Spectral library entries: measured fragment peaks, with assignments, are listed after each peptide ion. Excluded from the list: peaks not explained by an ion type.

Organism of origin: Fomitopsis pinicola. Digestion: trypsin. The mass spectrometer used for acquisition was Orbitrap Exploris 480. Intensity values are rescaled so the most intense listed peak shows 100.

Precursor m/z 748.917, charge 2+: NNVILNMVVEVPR
212.066	25	b2-17
229.094	100	b2
229.120	16	VE internal
272.171	18	y2
328.161	72	b3
599.357	17	y5
698.416	21	y6
943.501	61	y8
1056.578	66	y9
1169.665	75	y10
How sure: secure, 99%